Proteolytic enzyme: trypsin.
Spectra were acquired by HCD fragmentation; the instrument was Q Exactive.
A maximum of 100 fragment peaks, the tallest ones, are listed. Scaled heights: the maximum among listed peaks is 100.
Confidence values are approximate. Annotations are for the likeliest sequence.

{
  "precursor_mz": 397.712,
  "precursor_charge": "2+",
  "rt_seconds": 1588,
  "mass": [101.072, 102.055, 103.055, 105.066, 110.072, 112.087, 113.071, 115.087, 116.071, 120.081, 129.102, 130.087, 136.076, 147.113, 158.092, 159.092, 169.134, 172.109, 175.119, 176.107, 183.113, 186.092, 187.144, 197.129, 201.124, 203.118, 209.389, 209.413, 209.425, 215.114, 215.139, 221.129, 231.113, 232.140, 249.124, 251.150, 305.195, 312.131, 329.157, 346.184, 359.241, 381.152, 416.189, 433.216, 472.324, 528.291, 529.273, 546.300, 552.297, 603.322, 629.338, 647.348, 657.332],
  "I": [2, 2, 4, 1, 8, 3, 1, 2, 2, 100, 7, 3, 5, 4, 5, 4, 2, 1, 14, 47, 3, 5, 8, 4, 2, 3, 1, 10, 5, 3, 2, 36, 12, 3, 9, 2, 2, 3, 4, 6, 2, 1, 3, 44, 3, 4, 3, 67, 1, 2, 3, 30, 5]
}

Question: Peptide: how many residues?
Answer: 7 residues.

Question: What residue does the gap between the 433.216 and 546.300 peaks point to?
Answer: The match is leucine or isoleucine (L/I): gap 113.084, residue mass 113.084.

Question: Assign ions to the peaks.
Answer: 112.087 imm(R-NH3) | 120.081 imm(F) | 158.092 y1-NH3 | 175.119 y1 | 183.113 int(LS-H2O) | 187.144 int(TL-CO) | 197.129 int(TL-H2O) | 201.124 int(LS) | 215.114 y2-NH3 | 215.139 int(TL) | 221.129 a2 | 231.113 b2-H2O | 232.140 y2 | 249.124 b2 | 329.157 y3-NH3 | 346.184 y3 | 416.189 y4-NH3 | 433.216 y4 | 528.291 y5-H2O | 529.273 y5-NH3 | 546.300 y5 | 629.338 y6-H2O | 647.348 y6

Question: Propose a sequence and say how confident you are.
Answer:
1) FTLSNGR - 99%

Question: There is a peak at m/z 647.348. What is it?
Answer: The ion observed at m/z 647.348 is y6. It represents the last 6 residues (TLSNGR), charge 1+.

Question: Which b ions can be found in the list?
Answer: b2.

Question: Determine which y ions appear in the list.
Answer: y1, y2, y3, y4, y5 and y6.